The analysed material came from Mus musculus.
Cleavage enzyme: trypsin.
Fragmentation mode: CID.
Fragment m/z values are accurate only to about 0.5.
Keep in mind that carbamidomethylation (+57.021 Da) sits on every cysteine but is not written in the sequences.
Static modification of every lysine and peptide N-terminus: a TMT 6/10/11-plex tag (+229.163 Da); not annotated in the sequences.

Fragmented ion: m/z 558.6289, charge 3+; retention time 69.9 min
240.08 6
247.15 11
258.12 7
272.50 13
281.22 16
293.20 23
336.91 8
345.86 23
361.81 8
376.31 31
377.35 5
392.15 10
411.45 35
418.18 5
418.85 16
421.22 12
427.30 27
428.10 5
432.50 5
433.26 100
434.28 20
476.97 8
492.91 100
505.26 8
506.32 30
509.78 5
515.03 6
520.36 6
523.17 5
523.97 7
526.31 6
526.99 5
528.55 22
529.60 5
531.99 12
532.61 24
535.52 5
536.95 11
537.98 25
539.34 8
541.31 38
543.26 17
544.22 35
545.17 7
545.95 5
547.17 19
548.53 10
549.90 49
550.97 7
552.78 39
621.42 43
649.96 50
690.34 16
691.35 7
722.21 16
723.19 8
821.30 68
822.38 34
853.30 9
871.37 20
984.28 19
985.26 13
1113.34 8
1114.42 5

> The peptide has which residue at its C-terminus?
That is lysine (K).

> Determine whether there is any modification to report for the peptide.
No.

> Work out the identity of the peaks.
376.31	y1
433.26	y2
281.22	y3++
690.34	y4
345.86	y4++
853.30	y5
427.30	y5++
476.97	y6++
722.21	b4
821.30	b5
411.45	b5++
984.28	b6
492.91	b6++
1113.34	b7
621.42	b8++
649.96	b9++
543.26	y3-H2O
418.18	y5-H2O++
552.78	precursor-H2O+++
377.35	y1 iso1
434.28	y2 iso1
691.35	y4 iso1
723.19	b4 iso1
822.38	b5 iso1
985.26	b6 iso1
1114.42	b7 iso1

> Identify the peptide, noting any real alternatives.
* GCFQVYEQGK, 0.99

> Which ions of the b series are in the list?
b4, b5, b6, b7, b8 and b9.

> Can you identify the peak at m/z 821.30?
m/z 821.30 corresponds to b5, i.e. the first 5 residues (GCFQV), charge 1+.